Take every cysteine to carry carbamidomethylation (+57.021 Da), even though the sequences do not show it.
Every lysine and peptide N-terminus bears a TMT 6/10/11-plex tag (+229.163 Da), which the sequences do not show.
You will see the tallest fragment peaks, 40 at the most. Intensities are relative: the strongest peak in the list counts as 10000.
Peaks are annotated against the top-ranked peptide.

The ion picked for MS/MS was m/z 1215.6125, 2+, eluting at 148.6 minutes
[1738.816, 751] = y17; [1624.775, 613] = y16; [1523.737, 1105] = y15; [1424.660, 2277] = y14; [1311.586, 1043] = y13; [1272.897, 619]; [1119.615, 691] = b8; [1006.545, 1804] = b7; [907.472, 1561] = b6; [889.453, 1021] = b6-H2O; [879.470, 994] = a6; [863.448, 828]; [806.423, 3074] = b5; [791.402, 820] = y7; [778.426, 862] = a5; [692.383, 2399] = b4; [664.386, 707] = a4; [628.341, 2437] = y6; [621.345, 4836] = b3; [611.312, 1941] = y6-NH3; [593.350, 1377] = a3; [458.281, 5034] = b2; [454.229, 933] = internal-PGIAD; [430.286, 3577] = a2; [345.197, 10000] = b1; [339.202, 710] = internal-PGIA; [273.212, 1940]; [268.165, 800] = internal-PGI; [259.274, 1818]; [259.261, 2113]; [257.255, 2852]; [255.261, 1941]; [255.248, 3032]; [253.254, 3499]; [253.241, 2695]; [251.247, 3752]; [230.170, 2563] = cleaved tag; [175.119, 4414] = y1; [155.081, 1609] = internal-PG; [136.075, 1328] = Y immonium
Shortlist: {"DLYANTVLSGGSTMYPGIADR": "98%"}
Chemical formula: C103[13C]4H169N26[15N]O35S; Precursor mass error: +0.2 ppm; Bonds covered: 11 of 20; Precursor neutral mass: 2429.210 Da; Order not fixed by the main ion series: S9-M14, P16-D20

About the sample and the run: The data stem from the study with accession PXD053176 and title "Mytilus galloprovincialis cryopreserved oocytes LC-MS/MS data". Origin (species): Mytilus galloprovincialis. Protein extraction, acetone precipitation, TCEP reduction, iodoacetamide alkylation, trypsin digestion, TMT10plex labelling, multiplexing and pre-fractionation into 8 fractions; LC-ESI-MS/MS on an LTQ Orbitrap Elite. The sample: material: oocytes; multiplexed conditions: seawater control, DMSO 1.5 M, ethylene glycol 1.5 M, each cryoprotectant with flash freezing or monitored slow freezing; fraction: 5. The digest was prepared with trypsin. MS instrument: LTQ Orbitrap Elite.